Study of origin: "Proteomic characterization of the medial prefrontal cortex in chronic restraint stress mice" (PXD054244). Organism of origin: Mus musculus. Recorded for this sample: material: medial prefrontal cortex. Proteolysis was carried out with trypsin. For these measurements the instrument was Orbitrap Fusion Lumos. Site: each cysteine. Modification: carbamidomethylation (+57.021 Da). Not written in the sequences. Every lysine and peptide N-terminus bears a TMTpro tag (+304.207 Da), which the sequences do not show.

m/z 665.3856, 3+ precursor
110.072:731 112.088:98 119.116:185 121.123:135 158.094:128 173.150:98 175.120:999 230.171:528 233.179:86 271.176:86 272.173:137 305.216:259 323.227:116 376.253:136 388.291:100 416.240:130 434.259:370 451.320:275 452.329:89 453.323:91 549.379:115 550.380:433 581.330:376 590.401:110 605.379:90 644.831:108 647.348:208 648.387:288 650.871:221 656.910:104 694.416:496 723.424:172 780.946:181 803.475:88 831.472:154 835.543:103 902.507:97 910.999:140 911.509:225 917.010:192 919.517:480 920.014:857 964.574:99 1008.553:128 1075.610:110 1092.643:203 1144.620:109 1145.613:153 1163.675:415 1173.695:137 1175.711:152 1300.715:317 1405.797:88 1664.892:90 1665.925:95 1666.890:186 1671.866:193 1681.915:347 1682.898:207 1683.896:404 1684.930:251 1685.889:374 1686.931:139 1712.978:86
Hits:
- EFLHAQEEVKR (99%)
Modifications: only the fixed ones; Elemental formula: C77[13C]14H146N20[15N]4O25; Theoretical neutral mass: 1993.1242 Da; Cleavages seen: 9 of 10; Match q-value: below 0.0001; From protein: 26S proteasome regulatory subunit 6B (Psmc4, P54775); Taxon: Mus musculus; Observed mass: 1993.135 Da; Residues whose order the peaks leave open: V9-K10
Peak assignments:
- y1, 175.120
- immonium H, 110.072
- b3, 694.416
- y7, 1163.675
- b2, 581.330
- b1, 434.259
- y8, 1300.715
- intact tag, 305.216
- y8^2, 650.871
- y6, 1092.643
- y10^2, 780.946
- b4, 831.472
- b4^2, 416.240
- y1-NH3, 158.094
- y6-NH3, 1075.610
- y2-NH3, 590.401
- b8^2, 644.831
- y4, 835.543
- y5, 964.574
- immonium R-NH3, 112.088
- b5, 902.507
- a4, 803.475